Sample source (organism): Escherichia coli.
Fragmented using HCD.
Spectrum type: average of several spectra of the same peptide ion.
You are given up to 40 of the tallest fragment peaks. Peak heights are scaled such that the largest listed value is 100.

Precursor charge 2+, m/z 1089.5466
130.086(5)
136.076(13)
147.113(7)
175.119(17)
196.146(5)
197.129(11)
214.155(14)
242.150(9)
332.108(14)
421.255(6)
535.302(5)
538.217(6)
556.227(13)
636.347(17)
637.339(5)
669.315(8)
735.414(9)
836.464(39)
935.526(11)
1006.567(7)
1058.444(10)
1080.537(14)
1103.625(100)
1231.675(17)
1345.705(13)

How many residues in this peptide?
The peptide has 19 residues.

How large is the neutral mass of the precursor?
First m/z − 1.00728, then × 2: 2177.079 Da.

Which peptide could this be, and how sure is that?
QITDDLM[Oxidation]NQPAVTVTNFVR
Probability: 0.99

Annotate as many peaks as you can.
* 175.119 = y1
* 421.255 = y3
* 535.302 = y4
* 636.347 = y5
* 735.414 = y6
* 836.464 = y7
* 935.526 = y8
* 1006.567 = y9
* 1103.625 = y10
* 1231.675 = y11
* 1345.705 = y12
* 242.150 = b2
* 556.227 = b5-NH3
* 669.315 = b6-NH3
* 1058.444 = b9-NH3
* 214.155 = a2
* 1080.537 = parent-H2O++
* 332.108 = int(TDD)
* 637.339 = y5 isotope

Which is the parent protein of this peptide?
Soluble lytic murein transglycosylase (slt, P0AGC3), residues 72 to 90.

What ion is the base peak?
You are looking at y10 at m/z 1103.625, which corresponds to the last 10 residues (PAVTVTNFVR), charge 1+.